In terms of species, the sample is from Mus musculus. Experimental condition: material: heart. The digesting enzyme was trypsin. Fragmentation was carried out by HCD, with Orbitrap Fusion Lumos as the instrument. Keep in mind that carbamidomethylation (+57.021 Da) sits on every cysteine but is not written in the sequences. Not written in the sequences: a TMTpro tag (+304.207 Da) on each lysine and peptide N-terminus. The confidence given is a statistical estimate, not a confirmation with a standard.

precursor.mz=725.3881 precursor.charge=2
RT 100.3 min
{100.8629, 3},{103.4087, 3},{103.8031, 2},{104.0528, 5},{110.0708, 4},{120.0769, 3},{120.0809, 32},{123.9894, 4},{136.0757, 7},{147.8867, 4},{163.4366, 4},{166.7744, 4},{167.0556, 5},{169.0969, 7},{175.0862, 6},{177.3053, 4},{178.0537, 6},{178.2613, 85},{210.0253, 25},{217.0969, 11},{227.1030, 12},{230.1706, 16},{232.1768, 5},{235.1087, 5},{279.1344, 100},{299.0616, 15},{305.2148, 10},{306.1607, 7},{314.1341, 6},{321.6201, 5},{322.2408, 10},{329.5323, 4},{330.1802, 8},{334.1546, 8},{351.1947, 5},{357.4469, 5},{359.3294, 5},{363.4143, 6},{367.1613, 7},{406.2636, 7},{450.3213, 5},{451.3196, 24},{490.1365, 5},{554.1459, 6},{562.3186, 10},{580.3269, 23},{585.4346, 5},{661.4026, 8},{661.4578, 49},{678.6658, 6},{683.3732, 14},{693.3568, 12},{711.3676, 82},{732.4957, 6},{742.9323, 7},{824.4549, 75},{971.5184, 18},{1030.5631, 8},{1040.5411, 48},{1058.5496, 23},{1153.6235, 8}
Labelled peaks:
- 279.1344: y2+
- 711.3676: b4+
- 824.4549: b5+
- 1040.5411: b7-H2O+
- 120.0809: imm F
- 580.3269: b3+
- 1058.5496: b7+
- 971.5184: b6+
- 683.3732: a4+
- 693.3568: b4-H2O+
- 217.0969: internal FS-H2O
- 562.3186: b3-H2O+
- 305.2148: whole tag
- 1153.6235: b8-H2O+
- 1030.5631: a7+
- 136.0757: imm Y
- 406.2636: b1+
- 104.0528: imm M
- 235.1087: internal FS
Candidates:
1. TSSMIFSIPY | very strong
Formula: C61[13C]7H105N11[15N]2O19S | Bond coverage: 7 of 9 | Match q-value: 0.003 | Precursor neutral mass: 1448.762 Da | Order not shown by the fragments: P9-Y10